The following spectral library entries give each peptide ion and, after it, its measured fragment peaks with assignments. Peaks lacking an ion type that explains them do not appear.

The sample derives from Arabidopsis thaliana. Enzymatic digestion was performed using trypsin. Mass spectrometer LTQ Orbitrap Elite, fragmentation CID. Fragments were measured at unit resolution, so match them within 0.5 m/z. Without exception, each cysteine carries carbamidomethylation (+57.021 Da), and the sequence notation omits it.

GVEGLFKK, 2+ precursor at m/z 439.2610
m/z:129.02; h:2174; ion:a2 or y1-H2O
m/z:147.19; h:417; ion:y1
m/z:156.98; h:2100; ion:b2
m/z:275.21; h:766; ion:y2
m/z:361.24; h:3533; ion:y6 2+
m/z:422.17; h:4219; ion:y3
m/z:430.47; h:1617; ion:p-H2O 2+
m/z:456.26; h:705; ion:b5
m/z:592.49; h:6978; ion:y5
m/z:603.51; h:1260; ion:b6
m/z:703.40; h:901; ion:y6-H2O or a7
m/z:721.72; h:10000; ion:y6
m/z:731.68; h:1017; ion:b7
Confidence: near certain, 99%